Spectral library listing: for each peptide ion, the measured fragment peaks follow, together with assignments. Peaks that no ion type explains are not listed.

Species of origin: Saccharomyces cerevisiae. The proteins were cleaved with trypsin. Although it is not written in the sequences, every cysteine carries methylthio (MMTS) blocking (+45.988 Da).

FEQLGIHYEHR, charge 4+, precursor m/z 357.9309
102.055(7) E immonium
110.072(15) H immonium
120.081(100) F immonium
175.119(9) y1
249.125(10) a2
277.118(4) b2
312.180(11) y2
371.175(27) y5^2
441.220(6) y3
456.229(18) y7^2
512.770(8) y8^2
568.289(7) y9-NH3^2
604.290(20) y4
741.347(8) y5
Probability correct: 99%

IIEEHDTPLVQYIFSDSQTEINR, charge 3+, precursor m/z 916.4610
101.071(22) Q immonium
110.072(6) H immonium
120.081(33) F immonium
136.076(66) Y immonium
175.120(11) y1
199.072(12) int(DT-H2O)
199.109(5) int(TP)
199.182(8) a2
217.082(8) int(DT)
227.177(6) b2
228.135(13) int(VQ)
249.161(9) int(YI-CO)
264.135(7) int(QY-CO)
277.157(5) int(YI)
289.163(16) y2
292.129(9) int(QY)
341.220(53) int(LVQ)
402.248(14) y3
468.230(6) b8^2
524.772(12) b9^2
531.294(11) y4
574.310(19) b10^2
632.339(20) y5
638.338(25) b11^2
719.869(20) b12^2
737.345(10) b6
760.401(10) y6
820.386(5) b7-H2O
838.399(36) b7
847.430(39) y7
935.445(7) b8
962.459(27) y8
1031.488(8) y9-H2O
1048.536(51) b9
1147.605(38) b10
1178.545(12) y10-H2O
1196.560(100) y10
1275.668(37) b11
1309.645(24) y11
1438.733(18) b12
1472.706(13) y12
Probability correct: 90%

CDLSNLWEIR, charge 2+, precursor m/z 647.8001
122.010(9) a1
158.093(36) y1-NH3
159.094(8) W immonium
175.119(22) y1
201.124(12) int(LS)
202.083(5) int(SN)
229.119(4) int(DL)
237.038(15) a2
265.032(30) b2
271.179(7) y2-NH3
288.205(26) y2
315.167(9) int(LSN)
378.120(9) b3
417.248(24) y3
603.328(67) y4
716.412(34) y5
813.424(7) y6-NH3
830.455(49) y6
899.472(4) y7-H2O
900.458(12) y7-NH3
917.487(100) y7
1030.567(23) y8
1145.596(5) y9
Probability correct: 99%

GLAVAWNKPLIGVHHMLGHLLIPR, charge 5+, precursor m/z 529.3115
110.072(21) H immonium
143.118(100) a2
159.093(10) W immonium
171.114(39) b2
183.150(3) int(PL-CO)
211.145(3) int(PL)
230.131(6) int(AW-CO)
242.151(15) b3
243.147(7) int(NK)
255.147(4) y2-NH3
258.127(6) int(AW)
272.174(8) y2
372.169(3) int(AWN)
385.258(7) y3
498.343(19) y4
531.645(4) y14^3
593.850(8) y10^2
601.695(10) y16^3
611.426(11) y5
644.392(5) y17^3
662.381(4) y11^2
740.429(8) y13^2
768.112(9) y20^3
796.964(8) y14^2
805.510(4) y7
902.040(29) y16^2
918.588(6) y8
1049.638(5) y9
1050.638(5) y9 M+1
1186.684(3) y10
Probability correct: 99%

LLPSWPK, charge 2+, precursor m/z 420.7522
129.103(16) y1-H2O
147.114(11) y1
159.092(43) W immonium
199.181(100) a2
226.157(12) y2-H2O
227.177(22) b2
244.167(62) y2
307.670(60) y5^2
430.245(21) y3
517.278(20) y4
614.333(95) y5
727.423(5) y6
Probability correct: 99%